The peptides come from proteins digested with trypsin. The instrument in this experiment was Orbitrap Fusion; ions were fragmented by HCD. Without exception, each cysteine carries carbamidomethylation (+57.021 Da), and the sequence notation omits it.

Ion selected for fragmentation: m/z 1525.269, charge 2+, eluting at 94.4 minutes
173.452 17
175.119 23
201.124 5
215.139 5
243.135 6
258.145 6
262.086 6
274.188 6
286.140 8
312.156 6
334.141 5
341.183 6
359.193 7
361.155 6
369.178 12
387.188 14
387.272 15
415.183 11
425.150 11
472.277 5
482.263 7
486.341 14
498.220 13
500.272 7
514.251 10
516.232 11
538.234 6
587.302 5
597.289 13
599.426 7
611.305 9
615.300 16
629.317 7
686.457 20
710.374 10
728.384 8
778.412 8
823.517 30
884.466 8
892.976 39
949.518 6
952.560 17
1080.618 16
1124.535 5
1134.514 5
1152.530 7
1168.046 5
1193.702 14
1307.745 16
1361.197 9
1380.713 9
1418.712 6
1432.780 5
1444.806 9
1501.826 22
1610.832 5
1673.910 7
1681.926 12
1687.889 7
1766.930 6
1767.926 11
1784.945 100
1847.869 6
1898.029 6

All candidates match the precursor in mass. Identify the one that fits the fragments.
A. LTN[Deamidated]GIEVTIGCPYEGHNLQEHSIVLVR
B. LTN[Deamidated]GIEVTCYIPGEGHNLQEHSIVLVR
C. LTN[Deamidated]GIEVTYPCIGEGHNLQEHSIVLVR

Chosen: B (LTN[Deamidated]GIEVTCYIPGEGHNLQEHSIVLVR).

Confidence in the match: 0.95
Marked peaks: 175.119 is y1, 201.124 is int VT, 215.139 is b2, 243.135 is int IE, 262.086 is int TC, 274.188 is y2, 286.140 is int N[Deamidated]GI, 312.156 is b3-H2O, 359.193 is a4, 361.155 is int VTC, 369.178 is b4-H2O, 387.188 is b4, 387.272 is y3, 415.183 is int N[Deamidated]GIE, 425.150 is int TCY, 472.277 is a5, 482.263 is b5-H2O, 486.341 is y4, 500.272 is b5, 538.234 is int TCYI, 599.426 is y5, 611.305 is b6-H2O, 629.317 is b6, 686.457 is y6, 710.374 is b7-H2O, 728.384 is b7, 823.517 is y7, 884.466 is y16-NH3++, 892.976 is y16++, 949.518 is y17++, 952.560 is y8, 1080.618 is y9, 1124.535 is a10, 1134.514 is b10-H2O, 1152.530 is b10, 1193.702 is y10, 1307.745 is y11, 1444.806 is y12, 1501.826 is y13, 1687.889 is y15, 1766.930 is y16-H2O, 1767.926 is y16-NH3, 1784.945 is y16, 1898.029 is y17